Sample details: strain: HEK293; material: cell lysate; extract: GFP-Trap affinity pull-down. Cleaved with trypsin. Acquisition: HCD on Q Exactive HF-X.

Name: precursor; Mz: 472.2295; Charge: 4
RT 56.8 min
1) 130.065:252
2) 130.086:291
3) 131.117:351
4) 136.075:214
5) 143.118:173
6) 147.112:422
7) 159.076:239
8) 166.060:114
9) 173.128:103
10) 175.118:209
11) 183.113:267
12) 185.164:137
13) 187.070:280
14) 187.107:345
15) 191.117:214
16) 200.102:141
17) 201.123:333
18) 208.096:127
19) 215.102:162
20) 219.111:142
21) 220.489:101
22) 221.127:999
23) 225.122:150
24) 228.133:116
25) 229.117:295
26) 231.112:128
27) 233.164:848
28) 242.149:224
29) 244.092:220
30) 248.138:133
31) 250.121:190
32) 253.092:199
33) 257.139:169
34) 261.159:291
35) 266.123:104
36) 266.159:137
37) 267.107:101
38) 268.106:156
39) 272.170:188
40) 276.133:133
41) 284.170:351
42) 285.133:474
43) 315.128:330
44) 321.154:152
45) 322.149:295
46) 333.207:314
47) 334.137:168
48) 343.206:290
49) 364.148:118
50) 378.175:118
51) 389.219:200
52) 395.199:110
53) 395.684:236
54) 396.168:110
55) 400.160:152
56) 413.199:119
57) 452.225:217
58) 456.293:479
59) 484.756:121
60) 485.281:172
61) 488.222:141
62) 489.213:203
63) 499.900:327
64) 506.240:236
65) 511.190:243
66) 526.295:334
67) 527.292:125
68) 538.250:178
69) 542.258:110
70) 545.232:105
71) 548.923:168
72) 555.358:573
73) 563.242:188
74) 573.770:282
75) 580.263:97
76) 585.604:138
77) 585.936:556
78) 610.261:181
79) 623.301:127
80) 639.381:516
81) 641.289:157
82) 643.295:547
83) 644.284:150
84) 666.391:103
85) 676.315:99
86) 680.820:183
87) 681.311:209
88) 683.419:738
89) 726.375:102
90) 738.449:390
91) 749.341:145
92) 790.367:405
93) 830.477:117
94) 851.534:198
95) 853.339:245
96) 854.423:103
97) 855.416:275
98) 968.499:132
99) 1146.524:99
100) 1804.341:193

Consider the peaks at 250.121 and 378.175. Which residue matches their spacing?
The gap amounts to 128.054; the matching residue is glutamine (Q) at residue mass 128.059.

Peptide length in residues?
A total of 16 residues.

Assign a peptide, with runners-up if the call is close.
LQFHDVAGDIFHQQCK
Est. probability: 99%

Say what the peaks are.
y1-NH3: 130.086
y1: 147.112
y5^3: 215.102
b2-NH3: 225.122
internal-VAG: 228.133
b2: 242.149
internal-AGD: 244.092
y2: 250.121
b5^2: 321.154
y5^2: 322.149
y3: 378.175
b3: 389.219
y6^2: 395.684
internal-FHD: 400.160
y7^2: 452.225
y4-NH3: 489.213
y13^3: 499.900
y4: 506.240
y9^2: 538.250
y14^3: 548.923
y10^2: 573.770
y11^2: 623.301
y5: 643.295
y12^2: 680.820
y13^2: 749.341
y6: 790.367
y10: 1146.524
Likely also present: TFDAQIVIIEHK (3+, m/z 471.93): y2 284.170, b3 364.148, y4 526.295, b5 563.242, y5 639.381, y6 738.449, y7 851.534